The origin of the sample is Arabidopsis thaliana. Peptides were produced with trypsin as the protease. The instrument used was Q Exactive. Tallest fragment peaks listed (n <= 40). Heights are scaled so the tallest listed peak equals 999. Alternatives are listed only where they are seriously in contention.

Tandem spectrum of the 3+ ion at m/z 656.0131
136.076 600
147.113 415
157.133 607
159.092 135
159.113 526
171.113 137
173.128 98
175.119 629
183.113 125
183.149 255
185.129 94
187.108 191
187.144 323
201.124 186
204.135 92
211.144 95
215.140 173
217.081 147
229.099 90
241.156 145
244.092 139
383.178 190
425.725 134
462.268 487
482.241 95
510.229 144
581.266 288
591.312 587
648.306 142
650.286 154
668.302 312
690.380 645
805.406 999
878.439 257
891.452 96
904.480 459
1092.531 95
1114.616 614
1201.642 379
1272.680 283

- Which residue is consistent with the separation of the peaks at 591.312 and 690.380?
  The step is 99.068; valine (V) has residue mass 99.068 and matches it.

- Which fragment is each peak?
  {"805.406": "y7", "690.380": "y6", "175.119": "y1", "1114.616": "y10", "157.133": "a2", "591.312": "y5", "462.268": "y4", "904.480": "y8", "1201.642": "y11", "581.266": "internal PTSSHA", "1272.680": "y12", "183.149": "internal IP-CO", "201.124": "internal SL", "217.081": "internal ES", "510.229": "internal PTSSH", "183.113": "internal SL-H2O", "173.128": "internal SL-CO", "891.452": "y17^2", "211.144": "internal IP", "185.129": "b2"}

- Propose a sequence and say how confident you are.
  AIPTSSHASPLVDVESLSR
Confidence in the match: 99%

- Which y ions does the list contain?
  y1, y4, y5, y6, y7, y8, y10, y11, y12 and y17.

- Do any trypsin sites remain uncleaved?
  None present.

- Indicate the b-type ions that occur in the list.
  b2.